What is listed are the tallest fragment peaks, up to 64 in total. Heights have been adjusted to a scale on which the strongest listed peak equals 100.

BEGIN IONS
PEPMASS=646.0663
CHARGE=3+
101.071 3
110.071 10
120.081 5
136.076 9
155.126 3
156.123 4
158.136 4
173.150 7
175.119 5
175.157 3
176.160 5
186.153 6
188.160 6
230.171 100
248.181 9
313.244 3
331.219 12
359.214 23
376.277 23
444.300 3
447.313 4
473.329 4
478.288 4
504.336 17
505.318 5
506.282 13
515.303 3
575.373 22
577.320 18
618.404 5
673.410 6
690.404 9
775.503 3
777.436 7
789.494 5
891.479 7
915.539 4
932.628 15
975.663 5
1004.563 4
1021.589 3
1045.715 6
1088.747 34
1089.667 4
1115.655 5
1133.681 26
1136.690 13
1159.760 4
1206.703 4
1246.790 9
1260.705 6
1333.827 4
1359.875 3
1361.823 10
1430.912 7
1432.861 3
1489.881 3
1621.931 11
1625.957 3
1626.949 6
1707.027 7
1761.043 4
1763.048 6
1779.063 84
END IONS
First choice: [+229.1629]-EFALSNLK[+229.1629]AGAK[+229.1629]
How sure: 0.99
Mods: a TMT 6/10/11-plex tag on the N-terminus, a TMT 6/10/11-plex tag on K8 and a TMT 6/10/11-plex tag on K12
Molecular formula: C80[13C]12H153N18[15N]3O23
Theoretical neutral mass: 1935.1762 Da
Bond coverage: 11 of 11
Protein's organism: Homo sapiens
Neutral mass: 1935.177 Da
Matched peaks: 120.08 -> immonium F | 230.17 -> tag ion | 331.22 -> a_1 | 359.21 -> b_1 | 376.28 -> y_1 | 447.31 -> y_2 | 478.29 -> a_2 | 504.34 -> y_3 | 506.28 -> b_2 | 575.37 -> y_4 | 577.32 -> b_3 | 690.40 -> b_4 | 777.44 -> b_5 | 789.49 -> y_11^2 | 891.48 -> b_6 | 932.63 -> y_5 | 1004.56 -> b_7 | 1045.72 -> y_6 | 1159.76 -> y_7 | 1246.79 -> y_8 | 1333.83 -> a_8 | 1359.88 -> y_9 | 1361.82 -> b_8 | 1430.91 -> y_10 | 1432.86 -> b_9 | 1489.88 -> b_10

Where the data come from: This sample is of Homo sapiens origin. Experimental condition: strain: iPSC line with NKX2-1 GFP and SFTPC tdTomato reporters; material: iPSC-derived alveolar epithelial type 2 cells; genotype: doxycycline-inducible KRAS G12D in AAVS1; extract: whole proteome; tmt mix: doxycycline vs vehicle. The sample was digested using trypsin. Instrument: Q Exactive HF-X. Fragment peaks have been charge-reduced to 1+ wherever their charge could be determined.